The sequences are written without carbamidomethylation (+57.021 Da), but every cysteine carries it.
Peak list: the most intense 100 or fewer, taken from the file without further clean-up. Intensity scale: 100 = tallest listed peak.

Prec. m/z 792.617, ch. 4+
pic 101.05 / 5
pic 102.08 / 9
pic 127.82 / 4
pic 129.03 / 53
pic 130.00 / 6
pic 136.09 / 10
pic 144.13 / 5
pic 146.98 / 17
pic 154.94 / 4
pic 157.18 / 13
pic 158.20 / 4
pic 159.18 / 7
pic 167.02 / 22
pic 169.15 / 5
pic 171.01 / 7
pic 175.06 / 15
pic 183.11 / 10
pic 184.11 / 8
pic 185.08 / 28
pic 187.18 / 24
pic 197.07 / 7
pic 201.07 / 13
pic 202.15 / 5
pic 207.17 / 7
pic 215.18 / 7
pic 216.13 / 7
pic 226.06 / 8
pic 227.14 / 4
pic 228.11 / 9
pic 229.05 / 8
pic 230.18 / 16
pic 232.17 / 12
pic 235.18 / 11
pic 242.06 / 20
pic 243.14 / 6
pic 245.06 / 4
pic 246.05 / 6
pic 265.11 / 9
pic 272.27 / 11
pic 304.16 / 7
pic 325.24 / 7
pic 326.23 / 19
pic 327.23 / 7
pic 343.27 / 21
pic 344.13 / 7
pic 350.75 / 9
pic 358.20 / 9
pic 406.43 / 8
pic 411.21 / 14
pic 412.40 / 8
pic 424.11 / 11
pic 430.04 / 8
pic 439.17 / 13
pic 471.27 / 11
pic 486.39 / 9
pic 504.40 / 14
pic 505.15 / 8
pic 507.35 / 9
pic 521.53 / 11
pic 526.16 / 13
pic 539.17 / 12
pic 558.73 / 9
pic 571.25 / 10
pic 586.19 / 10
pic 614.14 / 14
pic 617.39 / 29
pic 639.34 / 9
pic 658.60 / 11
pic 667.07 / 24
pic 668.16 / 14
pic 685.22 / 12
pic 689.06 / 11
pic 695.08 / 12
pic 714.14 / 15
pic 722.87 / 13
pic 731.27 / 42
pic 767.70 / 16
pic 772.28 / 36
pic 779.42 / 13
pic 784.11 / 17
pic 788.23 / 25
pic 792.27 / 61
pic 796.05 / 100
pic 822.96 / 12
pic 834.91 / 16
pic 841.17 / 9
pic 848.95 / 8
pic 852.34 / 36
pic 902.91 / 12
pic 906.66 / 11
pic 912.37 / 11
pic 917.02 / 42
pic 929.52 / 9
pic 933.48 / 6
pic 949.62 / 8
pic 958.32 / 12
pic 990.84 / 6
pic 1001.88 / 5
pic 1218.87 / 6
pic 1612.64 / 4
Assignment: QMEDKVSQLEM(ox)ELEEERNNSDLLSER
Probability correct: 98%
Modified residues: oxidation on M11
Monoisotopic mass: 3166.4394 Da
Matched intensity: 31%
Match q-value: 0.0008
Neutral mass: 3166.439 Da
Residues the ladder does not order: Q1-V6, S7-E10, E16-N18, N19-D21, L23-S24
Peak annotations:
y13^2	796.05
y15^2	917.02
b6	731.27
y14^2	852.34
y5	617.39
prec-H2O^4	788.23
y11^2	667.07
b2-H2O	242.06
y19^3 or b19^3	784.11
y1	175.06
y4	504.40
y1-H2O	157.18
a2	232.17
b8-NH3	929.52
y2	304.16
y8	933.48
y16^2	990.84
a1	101.05

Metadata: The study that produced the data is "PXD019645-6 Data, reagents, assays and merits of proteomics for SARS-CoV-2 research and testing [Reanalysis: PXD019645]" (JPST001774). Protein digestion was performed with trypsin. The data come from Orbitrap Fusion Lumos. Fragments were measured at unit resolution, so match them within 0.5 m/z.